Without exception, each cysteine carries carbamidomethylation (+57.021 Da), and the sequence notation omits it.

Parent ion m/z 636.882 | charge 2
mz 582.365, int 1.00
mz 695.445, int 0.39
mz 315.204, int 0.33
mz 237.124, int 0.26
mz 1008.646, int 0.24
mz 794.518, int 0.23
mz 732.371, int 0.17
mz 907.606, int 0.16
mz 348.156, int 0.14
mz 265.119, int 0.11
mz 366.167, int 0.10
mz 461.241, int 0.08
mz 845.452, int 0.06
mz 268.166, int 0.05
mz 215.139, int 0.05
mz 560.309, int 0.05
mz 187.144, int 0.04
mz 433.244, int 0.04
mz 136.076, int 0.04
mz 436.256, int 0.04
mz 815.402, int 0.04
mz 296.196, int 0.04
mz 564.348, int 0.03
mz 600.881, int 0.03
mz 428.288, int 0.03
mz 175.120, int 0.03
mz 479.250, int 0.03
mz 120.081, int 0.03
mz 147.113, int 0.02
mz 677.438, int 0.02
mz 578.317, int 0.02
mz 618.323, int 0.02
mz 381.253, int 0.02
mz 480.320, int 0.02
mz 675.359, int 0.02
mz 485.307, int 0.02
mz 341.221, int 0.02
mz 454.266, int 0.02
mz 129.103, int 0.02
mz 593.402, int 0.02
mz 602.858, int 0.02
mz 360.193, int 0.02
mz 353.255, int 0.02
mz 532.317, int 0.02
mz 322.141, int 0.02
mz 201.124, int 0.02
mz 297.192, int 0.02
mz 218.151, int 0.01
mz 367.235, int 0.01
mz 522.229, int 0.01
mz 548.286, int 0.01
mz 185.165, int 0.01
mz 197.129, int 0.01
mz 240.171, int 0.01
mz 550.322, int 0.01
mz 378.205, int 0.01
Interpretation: TYTLVIPGLPAK
Confidence: 99%
PTMs: none | Monoisotopic mass: 1271.7489 Da | Backbone bonds with an ion: 10 of 11 | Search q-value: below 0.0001 | Protein match: SAG-related sequence SRS44 (BN1205_081610, B9QEX1) | Organism: Toxoplasma gondii
Interpreted peaks: 147.113 = y1; 218.151 = y2; 315.204 = y3; 428.288 = y4; 485.307 = y5; 582.365 = y6; 695.445 = y7; 794.518 = y8; 907.606 = y9; 1008.646 = y10; 265.119 = b2; 366.167 = b3; 479.250 = b4; 578.317 = b5; 129.103 = y1-H2O; 201.124 = y2-NH3; 297.192 = y3-H2O; 348.156 = b3-H2O; 461.241 = b4-H2O; 560.309 = b5-H2O; 237.124 = a2; 550.322 = a5; 187.144 = int(TL-CO); 197.129 = int(TL-H2O); 215.139 = int(TL); 268.166 = int(IPG); 360.193 = int(YTL-H2O); 367.235 = int(VIPG); 378.205 = int(YTL); 381.253 = int(IPGL); 436.256 = int(PGLPA); 136.076 = Y immonium

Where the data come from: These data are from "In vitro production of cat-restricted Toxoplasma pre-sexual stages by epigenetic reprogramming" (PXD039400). Organisms in this study: Homo sapiens and Toxoplasma gondii RH. Sample details: strain: RH AP2XII-1 mAID / AP2XI-2 mAID; material: infected human foreskin fibroblast cells; genotype: AP2XII-1 and AP2XI-2 conditional double knockdown (auxin-inducible degron); treatment: indole-3-acetic acid (AP2 depletion); time: 48 h; medium: DMEM with 10% fetal bovine serum. The protease here was trypsin. Instrument = Q Exactive HF.